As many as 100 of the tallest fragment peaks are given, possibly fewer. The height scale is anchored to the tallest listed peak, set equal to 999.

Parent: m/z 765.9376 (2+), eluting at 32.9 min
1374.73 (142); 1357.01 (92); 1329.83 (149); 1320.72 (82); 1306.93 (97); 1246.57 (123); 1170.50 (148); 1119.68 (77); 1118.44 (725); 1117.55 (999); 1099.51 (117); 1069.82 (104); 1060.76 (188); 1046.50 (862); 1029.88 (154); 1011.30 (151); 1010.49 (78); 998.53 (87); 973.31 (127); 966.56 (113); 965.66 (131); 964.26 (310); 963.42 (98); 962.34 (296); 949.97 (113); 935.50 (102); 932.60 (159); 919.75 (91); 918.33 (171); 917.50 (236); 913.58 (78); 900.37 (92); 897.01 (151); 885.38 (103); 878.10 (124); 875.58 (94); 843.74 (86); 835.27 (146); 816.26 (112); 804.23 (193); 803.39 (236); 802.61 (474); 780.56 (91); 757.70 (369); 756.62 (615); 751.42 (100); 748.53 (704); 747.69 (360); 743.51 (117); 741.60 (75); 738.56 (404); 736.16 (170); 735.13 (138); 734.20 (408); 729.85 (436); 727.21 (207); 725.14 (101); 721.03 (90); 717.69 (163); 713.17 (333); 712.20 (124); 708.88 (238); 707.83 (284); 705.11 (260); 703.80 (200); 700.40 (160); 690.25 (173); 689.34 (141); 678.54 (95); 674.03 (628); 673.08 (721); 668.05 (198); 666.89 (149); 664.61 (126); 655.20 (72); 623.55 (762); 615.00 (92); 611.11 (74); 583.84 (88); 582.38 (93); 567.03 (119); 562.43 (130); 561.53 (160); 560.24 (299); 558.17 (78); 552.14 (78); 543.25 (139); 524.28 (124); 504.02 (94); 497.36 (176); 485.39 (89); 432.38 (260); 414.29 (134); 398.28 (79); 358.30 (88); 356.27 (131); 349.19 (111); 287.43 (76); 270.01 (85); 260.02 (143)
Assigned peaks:
432.38,y4
560.24,y5
689.34,y6
802.61,y7
917.50,y8
1046.50,y9
1117.55,y10
623.55,y11++
673.08,y12++
414.29,b4
485.39,b5
1099.51,b10
1170.50,b11
756.62,precursor-H2O++
918.33,y8 isotope
1118.44,y10 isotope
Putative IDs:
#1 SVVKAEDLEKASVR 99%
Theoretical neutral mass: 1529.8413 Da
Precursor error: +12.6 ppm
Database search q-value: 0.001
Observed mass: 1529.861 Da

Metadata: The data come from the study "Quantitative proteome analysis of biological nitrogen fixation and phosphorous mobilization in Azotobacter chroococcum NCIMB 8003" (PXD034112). Conditions of this sample: organism: Azotobacter chroococcum; strain: NCIMB 8003; material: cells. Protease for the digest: trypsin. The instrument was Orbitrap Fusion, and the fragmentation method was CID. Low-resolution MS/MS; allow 0.5 m/z on fragment masses.